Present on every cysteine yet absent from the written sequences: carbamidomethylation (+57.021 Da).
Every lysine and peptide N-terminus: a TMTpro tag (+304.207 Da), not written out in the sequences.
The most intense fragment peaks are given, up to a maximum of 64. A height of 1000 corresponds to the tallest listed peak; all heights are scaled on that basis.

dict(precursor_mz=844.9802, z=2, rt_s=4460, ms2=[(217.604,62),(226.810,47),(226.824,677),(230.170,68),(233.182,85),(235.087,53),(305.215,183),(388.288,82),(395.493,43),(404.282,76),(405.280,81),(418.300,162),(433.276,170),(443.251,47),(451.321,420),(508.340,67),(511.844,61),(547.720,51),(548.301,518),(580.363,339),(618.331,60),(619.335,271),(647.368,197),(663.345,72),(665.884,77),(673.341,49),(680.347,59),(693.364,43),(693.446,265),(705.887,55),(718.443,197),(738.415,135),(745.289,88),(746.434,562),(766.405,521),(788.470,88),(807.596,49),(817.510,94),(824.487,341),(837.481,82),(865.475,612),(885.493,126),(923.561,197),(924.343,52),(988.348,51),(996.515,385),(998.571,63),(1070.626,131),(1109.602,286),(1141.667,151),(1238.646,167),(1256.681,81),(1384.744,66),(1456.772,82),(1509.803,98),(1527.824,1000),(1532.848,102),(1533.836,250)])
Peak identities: 451.321 [y1+], 580.363 [y2+], 693.446 [y3+], 824.487 [y4+], 923.561 [y5+], 1070.626 [y6+], 1141.667 [y7+], 1256.681 [y8+], 433.276 [b1+], 548.301 [b2+], 619.335 [b3+], 766.405 [b4+], 865.475 [b5+], 996.515 [b6+], 1109.602 [b7+], 1238.646 [b8+], 405.280 [a1+], 738.415 [a4+], 837.481 [a5+], 305.215 [tag ion]
First choice: QDAFVMIEK (0.99)
Modifications: only the fixed ones | Precursor error: -0.3 ppm | Share of listed intensity explained: 51% | Cleavages seen: 8 of 8 | From protein: Adventurous gliding motility protein U (Bd2374, Q6MKL4) | Residues: 751-759 | Taxon: Bdellovibrio bacteriovorus | Measured neutral mass: 1687.946 Da | Stretches of unproven order: none

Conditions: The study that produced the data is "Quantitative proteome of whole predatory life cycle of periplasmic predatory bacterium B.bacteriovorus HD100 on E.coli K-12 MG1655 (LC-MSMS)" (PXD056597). Organism: Bdellovibrio bacteriovorus HD100. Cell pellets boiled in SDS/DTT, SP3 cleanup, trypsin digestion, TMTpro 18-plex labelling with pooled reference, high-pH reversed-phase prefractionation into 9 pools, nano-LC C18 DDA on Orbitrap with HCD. The sample: strain: HD100 and K-12 MG1655; material: cell pellet; genotype: wild type; medium: Ca/HEPES buffer. Protein cleavage by trypsin. Note that the instrument was Orbitrap Fusion Lumos.